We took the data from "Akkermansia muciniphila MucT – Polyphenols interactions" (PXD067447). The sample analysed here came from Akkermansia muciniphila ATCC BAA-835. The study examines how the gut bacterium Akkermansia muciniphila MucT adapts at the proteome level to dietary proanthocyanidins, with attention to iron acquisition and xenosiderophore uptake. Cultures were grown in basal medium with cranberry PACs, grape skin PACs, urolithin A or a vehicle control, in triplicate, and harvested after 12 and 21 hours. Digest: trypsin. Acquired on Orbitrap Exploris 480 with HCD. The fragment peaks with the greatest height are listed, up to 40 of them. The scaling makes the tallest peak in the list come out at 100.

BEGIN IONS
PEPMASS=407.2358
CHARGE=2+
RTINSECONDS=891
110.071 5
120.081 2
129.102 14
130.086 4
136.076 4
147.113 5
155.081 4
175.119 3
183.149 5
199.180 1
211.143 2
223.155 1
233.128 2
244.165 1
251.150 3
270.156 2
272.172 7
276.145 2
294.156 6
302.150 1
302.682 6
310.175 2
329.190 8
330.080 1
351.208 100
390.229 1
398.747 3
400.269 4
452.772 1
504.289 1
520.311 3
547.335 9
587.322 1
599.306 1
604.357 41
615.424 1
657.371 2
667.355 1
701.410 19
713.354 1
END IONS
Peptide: GVHLPYK [98%]
Modified residues: none; Theoretical neutral mass: 812.4545 Da; Precursor mass error: +3.2 ppm; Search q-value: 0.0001; Protein: Endonuclease/exonuclease/phosphatase (Amuc_1518, B2ULF2); Species: Akkermansia muciniphila; Residues the ladder does not order: G1-V2, L4-P5
Fragment assignments: 110.071 imm(H); 129.102 a2; 130.086 y1-17; 136.076 imm(Y); 147.113 y1; 276.145 b3-18; 294.156 b3; 310.175 y2; 329.190 y5^2; 504.289 b5; 520.311 y4; 657.371 y5; 667.355 b6
Likely also present: LPGFKPR/2 at m/z 407.75, with 175.119 y1; 211.143 b2; 272.172 y2; 400.269 y3; 547.335 y4; 604.357 y5; 701.410 y6